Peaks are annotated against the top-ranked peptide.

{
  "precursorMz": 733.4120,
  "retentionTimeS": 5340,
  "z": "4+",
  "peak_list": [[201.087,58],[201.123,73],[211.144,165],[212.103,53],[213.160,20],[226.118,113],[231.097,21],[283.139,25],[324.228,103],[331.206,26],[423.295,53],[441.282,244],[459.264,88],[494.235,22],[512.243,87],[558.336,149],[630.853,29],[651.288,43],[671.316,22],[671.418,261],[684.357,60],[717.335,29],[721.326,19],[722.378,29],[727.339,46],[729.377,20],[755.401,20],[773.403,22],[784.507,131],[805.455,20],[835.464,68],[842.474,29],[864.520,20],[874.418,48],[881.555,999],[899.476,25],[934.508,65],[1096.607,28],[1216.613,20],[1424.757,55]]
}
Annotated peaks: 881.555 is y8; 671.418 is y6; 441.282 is y8++; 211.144 is int PL; 558.336 is y5; 784.507 is y7; 226.118 is int PQ; 324.228 is int PLL; 459.264 is y4; 512.243 is b6; 835.464 is b9; 934.508 is y17++; 201.087 is int AE; 423.295 is int PLLV; 212.103 is b3-H2O; 722.378 is b8; 331.206 is y3; 283.139 is int GPQ; 494.235 is b6-H2O; 864.520 is y8-NH3; 213.160 is int LV
Top hit: ASAGPQPLLVQSC(cam)KAVAEQIPLLVQGVR at M+1
Assignment confidence: fairly high, 90%
PTMs: carbamidomethylation on C13
Molecular formula: C129H221N37O38S
Calculated mass: 2928.6219 Da
Share of listed intensity explained: 81%
Bonds covered: 10 of 27
Measured neutral mass: 2929.619 Da (M+1 peak)
Order not shown by the fragments: A1-Q6, P7-L8, V10-Q11, S12-I20, G26-R28

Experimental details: The sample comes from Homo sapiens. Experimental condition: clinical group: rheumatoid arthritis; material: CD14+ monocytes; method: LC-MS/MS Q Exactive. Proteins were subjected to digestion with trypsin. The fragments were produced by HCD.